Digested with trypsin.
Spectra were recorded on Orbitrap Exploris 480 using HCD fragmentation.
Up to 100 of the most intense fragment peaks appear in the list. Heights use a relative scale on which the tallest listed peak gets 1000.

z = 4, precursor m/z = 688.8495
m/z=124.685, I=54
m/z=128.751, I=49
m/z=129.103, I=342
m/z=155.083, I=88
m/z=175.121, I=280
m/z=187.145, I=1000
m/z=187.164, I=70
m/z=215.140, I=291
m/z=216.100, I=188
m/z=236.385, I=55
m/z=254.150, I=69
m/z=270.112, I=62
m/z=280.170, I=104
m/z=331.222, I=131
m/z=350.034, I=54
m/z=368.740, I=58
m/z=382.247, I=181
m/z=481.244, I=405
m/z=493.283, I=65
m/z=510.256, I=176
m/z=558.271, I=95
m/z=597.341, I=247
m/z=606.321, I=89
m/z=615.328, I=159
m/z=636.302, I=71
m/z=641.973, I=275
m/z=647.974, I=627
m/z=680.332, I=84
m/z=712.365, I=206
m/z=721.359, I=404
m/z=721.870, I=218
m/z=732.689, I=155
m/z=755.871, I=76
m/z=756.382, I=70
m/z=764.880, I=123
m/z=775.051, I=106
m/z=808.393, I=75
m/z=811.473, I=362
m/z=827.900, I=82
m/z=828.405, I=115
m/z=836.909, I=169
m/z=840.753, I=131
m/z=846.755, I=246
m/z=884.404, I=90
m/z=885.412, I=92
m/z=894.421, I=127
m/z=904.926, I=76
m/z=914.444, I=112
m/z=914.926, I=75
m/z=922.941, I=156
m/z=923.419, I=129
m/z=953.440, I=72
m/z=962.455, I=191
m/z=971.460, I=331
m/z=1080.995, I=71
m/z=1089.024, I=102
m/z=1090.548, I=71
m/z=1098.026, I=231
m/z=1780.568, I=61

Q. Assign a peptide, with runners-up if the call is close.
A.
- TLSQKPGVPGDGSSPDSSGRPADLDRR | 99%

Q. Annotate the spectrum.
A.
175.12  y1
331.22  y2
280.17  y4²⁺
615.33  y11²⁺
721.36  y13²⁺
481.24  y13³⁺
764.88  y14²⁺
510.26  y14³⁺
808.39  y15²⁺
836.91  y16²⁺
558.27  y16³⁺
894.42  y17²⁺
922.94  y18²⁺
971.46  y19²⁺
647.97  y19³⁺
1098.03  y22²⁺
775.05  y23³⁺
846.76  y25³⁺
215.14  b2
811.47  b8
606.32  y11-H2O²⁺
712.37  y13-H2O²⁺
755.87  y14-H2O²⁺
827.90  y16-H2O²⁺
828.41  y16-NH3²⁺
885.41  y17-H2O²⁺
962.46  y19-H2O²⁺
1089.02  b23-NH3²⁺
187.15  a2
155.08  internal PG
216.10  internal SQ
254.15  internal PGV
270.11  internal PGD
382.25  internal KPGV

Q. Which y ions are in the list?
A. y1, y2, y4, y11, y13, y14, y15, y16, y17, y18, y19, y22, y23 and y25.

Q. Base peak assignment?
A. The signal at m/z 187.145 is annotated a2: the first 2 residues (TL), charge 1+, minus CO.

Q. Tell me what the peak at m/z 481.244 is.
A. For m/z 481.244, the assignment is y13³⁺: the last 13 residues (PDSSGRPADLDRR), charge 3+.

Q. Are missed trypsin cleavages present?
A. Yes: after R26 (1 in all).